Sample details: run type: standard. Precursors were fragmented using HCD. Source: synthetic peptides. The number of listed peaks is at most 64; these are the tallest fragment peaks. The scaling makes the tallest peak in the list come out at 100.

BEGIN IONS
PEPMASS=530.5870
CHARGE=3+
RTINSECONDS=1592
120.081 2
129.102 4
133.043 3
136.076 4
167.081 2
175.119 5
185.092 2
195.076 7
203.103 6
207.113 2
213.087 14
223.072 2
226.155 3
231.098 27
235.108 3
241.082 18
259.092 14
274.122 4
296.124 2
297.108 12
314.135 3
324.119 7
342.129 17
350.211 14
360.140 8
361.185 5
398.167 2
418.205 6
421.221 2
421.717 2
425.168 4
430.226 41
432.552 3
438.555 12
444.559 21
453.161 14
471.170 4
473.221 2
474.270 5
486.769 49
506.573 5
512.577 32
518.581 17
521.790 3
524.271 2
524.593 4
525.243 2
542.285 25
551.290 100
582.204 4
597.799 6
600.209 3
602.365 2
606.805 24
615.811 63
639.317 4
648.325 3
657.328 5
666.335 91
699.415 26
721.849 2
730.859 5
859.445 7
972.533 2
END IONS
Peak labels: y_1 175.119, y_3 361.185, y_4 474.270, y_5 602.365, y_6 699.415, y_6^2 350.211, y_7 859.445, y_7^2 430.226, y_8 972.533, y_8^2 486.769, y_9^2 551.290, y_10^2 615.811, y_11^2 666.335, y_11^3 444.559, y_12^2 730.859, b_2 259.092, b_3 360.140, y_7-H2O^2 421.221, y_7-NH3^2 421.717, y_9-H2O^2 542.285, y_10-H2O^2 606.805, y_11-H2O^2 657.328, y_12-H2O^2 721.849, b_2-H2O 241.082, b_3-H2O 342.129, b_4-H2O 471.170, b_5-H2O 600.209, a_2 231.098, int. PK 226.155, int. LC(cam) 274.122, int. TEEL 473.221, immonium C(cam) 133.043
Call: EETEELC(cam)PKLGER - 99%
Modifications: carbamidomethylation on C7
Monoisotopic mass: 1588.7403 Da
Error: -0.7 ppm
Bond coverage: 11 of 12
Order not shown by the fragments: G11-E12